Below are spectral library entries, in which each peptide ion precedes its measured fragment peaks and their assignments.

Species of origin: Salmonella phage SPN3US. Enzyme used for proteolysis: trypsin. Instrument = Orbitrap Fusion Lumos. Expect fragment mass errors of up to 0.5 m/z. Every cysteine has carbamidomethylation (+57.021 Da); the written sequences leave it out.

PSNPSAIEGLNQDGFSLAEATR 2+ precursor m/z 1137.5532
157.14  15 [y1-H2O or a2], 167.16  20 [b2-H2O], 175.13  60 [y1],
185.05  34 [b2], 201.13  16, 229.12  25,
237.11  21, 238.13  19, 256.10  26,
276.19  23 [y2], 281.17  52, 288.16  14,
299.06  85 [b3], 300.20  37, 301.04  19,
341.17  34, 347.10  44 [y3], 352.10  16,
369.13  42, 370.35  17, 385.06  19,
386.29  14, 396.27  14 [b4], 414.24  15,
417.25  15, 439.23  30, 455.20  16 [a5],
457.17  14, 458.11  15 [y4-H2O], 461.27  14,
465.17  28 [b5-H2O], 466.16  26, 476.18  34 [y4],
483.19  28 [b5], 498.30  38, 519.22  30,
526.09  33, 535.25  14, 536.21  51 [b6-H2O],
537.31  27, 547.28  38 [y5], 554.23  34 [b6],
555.26  20, 561.23  15, 639.38  18 [a7],
649.35  20 [b7-H2O], 660.41  23 [y6], 667.25  23 [b7],
734.43  24, 735.36  33, 736.39  26,
737.29  14, 747.33  35 [y7], 796.19  25 [b8],
944.21  15, 951.39  100 [y9], 952.27  26 [y9 M+1],
988.36  21 [y19^2], 1066.41  53 [y10], 1119.48  15,
1128.75  22 [parent-H2O^2], 1194.54  18 [y11], 1308.56  33 [y12],
1607.68  20 [y15]
Assignment confidence: confident